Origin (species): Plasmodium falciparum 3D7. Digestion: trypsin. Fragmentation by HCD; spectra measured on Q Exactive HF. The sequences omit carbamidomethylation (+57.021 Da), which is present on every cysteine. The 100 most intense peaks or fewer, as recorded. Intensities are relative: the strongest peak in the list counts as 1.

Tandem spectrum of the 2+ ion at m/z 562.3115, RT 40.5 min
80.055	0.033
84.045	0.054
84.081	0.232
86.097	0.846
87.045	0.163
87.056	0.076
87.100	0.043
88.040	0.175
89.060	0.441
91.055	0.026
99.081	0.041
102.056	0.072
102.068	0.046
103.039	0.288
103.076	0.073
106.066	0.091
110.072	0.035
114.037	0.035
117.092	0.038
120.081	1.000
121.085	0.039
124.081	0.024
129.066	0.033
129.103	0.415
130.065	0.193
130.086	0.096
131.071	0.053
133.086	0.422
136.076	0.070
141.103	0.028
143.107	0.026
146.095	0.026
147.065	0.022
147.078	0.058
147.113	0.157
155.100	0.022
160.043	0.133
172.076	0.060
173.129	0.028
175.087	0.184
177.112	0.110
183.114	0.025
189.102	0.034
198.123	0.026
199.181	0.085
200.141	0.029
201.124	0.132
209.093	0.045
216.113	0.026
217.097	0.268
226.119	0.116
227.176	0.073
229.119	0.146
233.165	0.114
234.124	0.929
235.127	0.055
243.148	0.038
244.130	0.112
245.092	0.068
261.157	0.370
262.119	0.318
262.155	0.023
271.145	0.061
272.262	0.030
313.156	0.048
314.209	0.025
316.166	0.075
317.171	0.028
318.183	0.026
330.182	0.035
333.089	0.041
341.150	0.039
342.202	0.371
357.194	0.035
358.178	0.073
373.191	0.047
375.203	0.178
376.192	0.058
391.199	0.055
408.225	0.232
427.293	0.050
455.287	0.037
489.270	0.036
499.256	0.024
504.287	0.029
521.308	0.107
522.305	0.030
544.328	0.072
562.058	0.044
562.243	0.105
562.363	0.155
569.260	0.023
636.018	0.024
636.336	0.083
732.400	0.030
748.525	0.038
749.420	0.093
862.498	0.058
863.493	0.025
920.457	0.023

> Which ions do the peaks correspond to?
y1+ +K = 147.113 | y2+ +N = 261.157 | y3+ +F = 408.225 | y4+ +I = 521.308 | y5+ +D = 636.336 | y6+ +L = 749.420 | y7+ +L = 862.498 | b2+ +NF = 262.119 | b3+ +L = 375.203 | y1-H2O+ = 129.103 | y1-NH3+ = 130.086 | y2-NH3+ = 244.130 | y3-NH3+ = 391.199 | y4-NH3+ = 504.287 | y6-NH3+ = 732.400 | b2-NH3+ = 245.092 | b3-H2O+ = 357.194 | b3-NH3+ = 358.178 | a1+ = 87.056 | a2+ = 234.124 | internal LL-CO = 199.181 | internal LD-CO = 201.124 | internal LL = 227.176 | internal LD = 229.119 | internal LLD = 342.202 | internal LLDI = 455.287 | internal FLLD = 489.270 | immonium K-NH3 = 84.081 | immonium L/I = 86.097 | immonium D = 88.040 | immonium F = 120.081 | immonium L/I isotope = 87.100 | immonium F isotope = 121.085 | a2+ isotope = 235.127

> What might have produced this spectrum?
1. NFLLDIFNK [99%]

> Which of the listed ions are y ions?
y1, y2, y3, y4, y5, y6 and y7.